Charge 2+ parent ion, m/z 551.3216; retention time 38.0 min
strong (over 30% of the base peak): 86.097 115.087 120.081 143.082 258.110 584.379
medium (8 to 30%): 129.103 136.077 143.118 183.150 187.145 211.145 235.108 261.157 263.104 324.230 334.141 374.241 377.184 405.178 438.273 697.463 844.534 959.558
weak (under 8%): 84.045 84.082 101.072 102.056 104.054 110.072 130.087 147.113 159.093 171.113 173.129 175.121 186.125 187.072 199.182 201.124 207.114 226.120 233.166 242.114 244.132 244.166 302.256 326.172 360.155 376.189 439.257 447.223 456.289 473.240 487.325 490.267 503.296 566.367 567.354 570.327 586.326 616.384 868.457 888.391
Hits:
1) AADFLPLLNK (confidence 99%)
PTMs: none
Intensity explained: 80%
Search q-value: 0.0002
From protein: Protein XRP2 (RP2, A0A9L0SHH2)
Location: 293-302
Precursor neutral mass: 1100.629 Da
Order not shown by the fragments: none
Annotation:
K-NH3 immonium: 84.082
L/I immonium: 86.097
a2: 115.087
F immonium: 120.081
y1-H2O: 129.103
y1-NH3: 130.087
b2: 143.082
y1: 147.113
int. LP-CO: 183.150
int. AD: 187.072
int. LP: 211.145
int. DF-CO: 235.108
y2-NH3: 244.132
b3: 258.110
y2: 261.157
int. DF: 263.104
int. LPL: 324.230
int. ADF: 334.141
y3: 374.241
int. DFL: 376.189
a4: 377.184
b4: 405.178
int. PLLN: 438.273
int. ADFL: 447.223
int. DFLP: 473.240
y4: 487.325
y5-NH3: 567.354
y5: 584.379
y6: 697.463
y7: 844.534
y8: 959.558

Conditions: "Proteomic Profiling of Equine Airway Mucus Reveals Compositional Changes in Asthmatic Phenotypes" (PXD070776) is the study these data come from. The sample comes from Equus caballus. Recorded for this sample: material: airway mucus from bronchoalveolar lavage fluid; extract: Alcian Blue precipitated mucus pellet, FASP tryptic digest. The sample was digested using trypsin. The fragmentation method was HCD, and the measurements were made on Q Exactive HF.